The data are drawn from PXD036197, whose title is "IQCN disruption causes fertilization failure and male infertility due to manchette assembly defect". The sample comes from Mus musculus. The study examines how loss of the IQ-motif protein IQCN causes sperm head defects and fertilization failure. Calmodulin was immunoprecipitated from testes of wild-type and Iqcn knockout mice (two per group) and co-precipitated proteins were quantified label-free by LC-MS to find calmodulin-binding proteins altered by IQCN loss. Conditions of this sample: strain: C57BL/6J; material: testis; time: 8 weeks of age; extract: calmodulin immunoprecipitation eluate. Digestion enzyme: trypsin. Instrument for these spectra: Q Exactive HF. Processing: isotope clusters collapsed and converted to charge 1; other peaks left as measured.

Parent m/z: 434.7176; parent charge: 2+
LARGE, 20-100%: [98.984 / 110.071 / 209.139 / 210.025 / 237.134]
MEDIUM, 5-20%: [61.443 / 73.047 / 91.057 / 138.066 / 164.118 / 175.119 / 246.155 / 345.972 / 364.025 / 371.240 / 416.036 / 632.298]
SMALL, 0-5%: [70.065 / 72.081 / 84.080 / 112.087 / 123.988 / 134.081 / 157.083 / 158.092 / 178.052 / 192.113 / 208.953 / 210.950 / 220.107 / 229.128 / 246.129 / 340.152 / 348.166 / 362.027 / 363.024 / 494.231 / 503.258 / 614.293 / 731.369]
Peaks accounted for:
* 110.071 = imm. H
* 209.139 = a2
* 237.134 = b2
* 246.155 = y2
* 632.298 = y5
* 175.119 = y1
* 731.369 = y6
* 158.092 = y1-NH3
* 348.166 = b3-H2O
* 72.081 = imm. V
* 503.258 = y4
* 112.087 = imm. R-NH3
* 229.128 = y2-NH3
* 494.231 = b4
* 614.293 = y5-H2O
Putative IDs:
1. HVEQEAR, 99%
Mods: none; Elemental formula: C35H57N13O13; Calculated monoisotopic mass: 867.4199 Da; Error: +0.9 ppm; Share of listed intensity explained: 61%; Backbone bonds with an ion: 6 of 6; Protein's organism: Mus musculus; Termini: one end was not made by the enzyme